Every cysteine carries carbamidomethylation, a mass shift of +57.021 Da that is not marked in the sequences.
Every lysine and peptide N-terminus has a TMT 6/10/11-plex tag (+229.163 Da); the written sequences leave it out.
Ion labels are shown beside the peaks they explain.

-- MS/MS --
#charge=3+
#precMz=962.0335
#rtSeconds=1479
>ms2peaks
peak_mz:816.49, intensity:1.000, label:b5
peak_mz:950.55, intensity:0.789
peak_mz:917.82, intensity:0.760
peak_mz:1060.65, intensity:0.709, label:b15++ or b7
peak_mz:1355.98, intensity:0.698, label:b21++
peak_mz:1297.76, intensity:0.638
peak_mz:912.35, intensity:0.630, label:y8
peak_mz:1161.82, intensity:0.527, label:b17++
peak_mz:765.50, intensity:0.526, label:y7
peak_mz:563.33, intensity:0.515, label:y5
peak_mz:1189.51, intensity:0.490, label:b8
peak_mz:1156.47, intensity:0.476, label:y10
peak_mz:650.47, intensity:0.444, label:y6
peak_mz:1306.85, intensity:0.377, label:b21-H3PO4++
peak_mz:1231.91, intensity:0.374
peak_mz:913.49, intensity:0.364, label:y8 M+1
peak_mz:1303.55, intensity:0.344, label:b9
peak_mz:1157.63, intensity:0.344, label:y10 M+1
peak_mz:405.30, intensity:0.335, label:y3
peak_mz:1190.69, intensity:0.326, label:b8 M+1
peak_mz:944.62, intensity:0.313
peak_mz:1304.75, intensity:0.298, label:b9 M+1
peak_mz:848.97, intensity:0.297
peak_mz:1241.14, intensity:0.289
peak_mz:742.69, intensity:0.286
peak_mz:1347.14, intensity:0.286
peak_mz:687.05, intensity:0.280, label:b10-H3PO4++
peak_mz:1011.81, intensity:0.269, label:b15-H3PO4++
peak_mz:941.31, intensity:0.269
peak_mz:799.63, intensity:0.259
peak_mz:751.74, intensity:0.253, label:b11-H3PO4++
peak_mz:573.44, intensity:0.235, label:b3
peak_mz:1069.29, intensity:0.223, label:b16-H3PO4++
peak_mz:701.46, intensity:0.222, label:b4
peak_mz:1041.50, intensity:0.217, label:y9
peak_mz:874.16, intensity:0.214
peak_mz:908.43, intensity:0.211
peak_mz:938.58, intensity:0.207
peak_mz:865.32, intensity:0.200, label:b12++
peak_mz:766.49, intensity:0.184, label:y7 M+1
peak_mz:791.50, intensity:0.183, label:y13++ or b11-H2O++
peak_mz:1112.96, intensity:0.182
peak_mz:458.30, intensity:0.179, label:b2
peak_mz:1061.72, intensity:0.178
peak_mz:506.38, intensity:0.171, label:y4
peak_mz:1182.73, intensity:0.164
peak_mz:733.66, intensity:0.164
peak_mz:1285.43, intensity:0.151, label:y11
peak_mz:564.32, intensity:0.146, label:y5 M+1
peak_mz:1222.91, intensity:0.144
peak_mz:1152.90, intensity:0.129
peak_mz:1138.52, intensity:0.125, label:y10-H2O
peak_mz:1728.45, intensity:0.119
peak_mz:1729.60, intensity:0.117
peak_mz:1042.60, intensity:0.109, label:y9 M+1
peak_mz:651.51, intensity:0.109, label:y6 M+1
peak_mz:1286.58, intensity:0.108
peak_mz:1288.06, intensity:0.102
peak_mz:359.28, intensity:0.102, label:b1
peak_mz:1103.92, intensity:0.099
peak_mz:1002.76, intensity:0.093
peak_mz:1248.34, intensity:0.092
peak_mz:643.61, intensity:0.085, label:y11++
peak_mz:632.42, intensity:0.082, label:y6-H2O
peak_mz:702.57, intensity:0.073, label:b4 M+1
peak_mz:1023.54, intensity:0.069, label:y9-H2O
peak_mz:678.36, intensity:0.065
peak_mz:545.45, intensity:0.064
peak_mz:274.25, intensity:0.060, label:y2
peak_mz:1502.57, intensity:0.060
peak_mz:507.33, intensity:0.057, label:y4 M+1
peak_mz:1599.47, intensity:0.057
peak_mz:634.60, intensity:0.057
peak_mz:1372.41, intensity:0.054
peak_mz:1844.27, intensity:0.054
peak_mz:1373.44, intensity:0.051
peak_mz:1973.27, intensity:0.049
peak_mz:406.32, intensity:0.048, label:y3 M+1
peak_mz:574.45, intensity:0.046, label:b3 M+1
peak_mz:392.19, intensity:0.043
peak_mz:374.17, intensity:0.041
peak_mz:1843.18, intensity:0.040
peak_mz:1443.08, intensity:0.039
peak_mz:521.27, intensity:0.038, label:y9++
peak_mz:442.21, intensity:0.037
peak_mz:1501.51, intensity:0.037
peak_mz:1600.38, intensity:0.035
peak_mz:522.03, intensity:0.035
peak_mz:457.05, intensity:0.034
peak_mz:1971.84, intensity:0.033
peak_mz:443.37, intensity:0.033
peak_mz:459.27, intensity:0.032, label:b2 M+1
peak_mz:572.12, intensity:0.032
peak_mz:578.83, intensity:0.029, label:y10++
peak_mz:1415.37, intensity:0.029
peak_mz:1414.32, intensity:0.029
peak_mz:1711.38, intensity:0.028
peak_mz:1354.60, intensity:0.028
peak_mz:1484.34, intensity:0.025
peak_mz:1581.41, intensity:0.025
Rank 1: EVDQDDEENS[+79.9663]EEDEM[+15.9949]DSGTMVR, probability 0.99
Modified residues: phosphorylation on S10 and oxidation on M15 | Calculated monoisotopic mass: 2883.0786 Da | Share of listed intensity explained: 61% | Bond coverage: 18 of 21 | Protein's organism: Homo sapiens | Precursor neutral mass: 2883.079 Da | Order not shown by the fragments: D6-E8, S10-E11

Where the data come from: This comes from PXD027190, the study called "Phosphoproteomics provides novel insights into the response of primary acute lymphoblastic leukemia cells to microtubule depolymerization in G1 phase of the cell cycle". Source species: Homo sapiens. Recorded for this sample: strain: ALL-5 primary acute lymphoblastic leukemia cells; material: cells (G1 phase, elutriated); health: acute lymphoblastic leukemia; medium: Iscove's Modified Dulbecco's Medium with supplements; extract: phosphopeptide enriched (TiO2 and Fe-NTA). Protease for the digest: trypsin. For these measurements the instrument was Orbitrap Fusion Lumos. Low-resolution MS/MS; allow 0.5 m/z on fragment masses.